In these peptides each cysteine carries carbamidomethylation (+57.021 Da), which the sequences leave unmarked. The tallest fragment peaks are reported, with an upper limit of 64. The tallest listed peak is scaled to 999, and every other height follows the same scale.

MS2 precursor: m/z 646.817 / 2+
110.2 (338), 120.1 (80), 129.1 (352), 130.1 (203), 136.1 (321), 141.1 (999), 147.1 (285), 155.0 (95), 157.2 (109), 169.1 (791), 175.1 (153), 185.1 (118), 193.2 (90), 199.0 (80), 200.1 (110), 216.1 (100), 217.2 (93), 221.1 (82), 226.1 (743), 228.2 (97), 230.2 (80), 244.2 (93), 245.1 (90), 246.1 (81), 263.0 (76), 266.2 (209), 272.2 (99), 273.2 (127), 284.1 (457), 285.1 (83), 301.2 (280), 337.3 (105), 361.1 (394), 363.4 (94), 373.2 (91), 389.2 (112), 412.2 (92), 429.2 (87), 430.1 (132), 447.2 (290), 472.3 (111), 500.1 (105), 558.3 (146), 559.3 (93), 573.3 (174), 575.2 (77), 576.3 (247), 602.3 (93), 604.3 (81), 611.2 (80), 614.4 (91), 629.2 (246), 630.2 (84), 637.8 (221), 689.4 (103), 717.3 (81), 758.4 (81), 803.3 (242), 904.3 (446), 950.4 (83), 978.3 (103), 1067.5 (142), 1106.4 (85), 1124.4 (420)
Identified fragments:
mz,ion
147.1,y1+ +K
284.1,y2+ +H
447.2,y3+ +Y
576.3,y4+ +E
689.4,y5+ +I
803.3,y6+ +N
904.3,y7+ +T
1067.5,y8+ +Y
1124.4,y9+ +G
169.1,b2+ +[Delta:H(2)C(2)]-AA
226.1,b3+ +G
389.2,b4+ +Y
604.3,b6+ +TN
717.3,b7+ +I
129.1,y1-H2O+
266.2,y2-H2O+
429.2,y3-H2O+
430.1,y3-NH3+
558.3,y4-H2O+
141.1,a2+
361.1,a4+
637.8,p-H2O++
110.2,imm H
136.1,imm Y
Likeliest peptide: [Delta:H(2)C(2)]-AAGYTNIEYHK
Assignment confidence: high, 85%
Mods: an acetaldehyde adduct on the N-terminus
Calculated monoisotopic mass: 1291.6197 Da
Matched intensity: 64%
Bonds covered: 9 of 10
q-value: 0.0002
Observed mass: 1291.619 Da
Order taken from the database: A1-A2

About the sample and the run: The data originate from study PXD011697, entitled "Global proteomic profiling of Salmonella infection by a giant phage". Source organism: Salmonella phage SPN3US. Sample details: material: cells; medium: M9CA medium with glucose. Proteins were proteolysed with trypsin. Source instrument: Orbitrap Fusion Lumos. Fragments were measured at unit resolution, so match them within 0.5 m/z.